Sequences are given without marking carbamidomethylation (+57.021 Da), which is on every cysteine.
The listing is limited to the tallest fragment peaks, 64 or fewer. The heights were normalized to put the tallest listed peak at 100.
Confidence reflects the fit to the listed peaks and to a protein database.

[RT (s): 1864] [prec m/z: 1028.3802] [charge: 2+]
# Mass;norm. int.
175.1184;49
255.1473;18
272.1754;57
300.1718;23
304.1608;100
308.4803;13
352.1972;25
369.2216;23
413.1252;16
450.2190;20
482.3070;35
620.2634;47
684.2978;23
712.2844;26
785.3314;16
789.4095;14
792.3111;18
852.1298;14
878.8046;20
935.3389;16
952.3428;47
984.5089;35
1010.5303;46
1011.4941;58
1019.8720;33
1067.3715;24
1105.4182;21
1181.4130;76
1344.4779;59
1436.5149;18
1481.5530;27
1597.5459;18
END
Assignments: 175.1184 y1 +R; 304.1608 y2 +E; 620.2634 y5 +NSD; 792.3111 y7 +GD; 952.3428 y8 +C; 1067.3715 y9 +D; 1181.4130 y10 +N; 1344.4779 y11 +Y; 1481.5530 y12 +H; 878.8046 y14^2+ +CD; 935.3389 y15^2+ +I; 300.1718 b2 +WI; 712.2844 b5 +CDH; 1436.5149 b11; 272.1754 a2; 1019.8720 precursor-17^2+; 413.1252 int(CDH)
Peptide call: WICDHYNDCGDNSDER
Probability: 0.99
Modified residues: only the fixed ones | Monoisotopic mass: 2054.7483 Da | Intensity explained: 63% | Backbone bonds with an ion: 11 of 15 | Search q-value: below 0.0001 | Taxon: Homo sapiens

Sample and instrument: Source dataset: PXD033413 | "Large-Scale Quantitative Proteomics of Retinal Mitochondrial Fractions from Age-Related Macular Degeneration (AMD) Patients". The sample under study is from Homo sapiens. Recorded for this sample: material: retinal pigment epithelium, organelle-enriched fraction; clinical group: early AMD (Minnesota Grading System stage 2). The digestion used trypsin. Measurements were performed with Orbitrap Fusion Lumos as the instrument.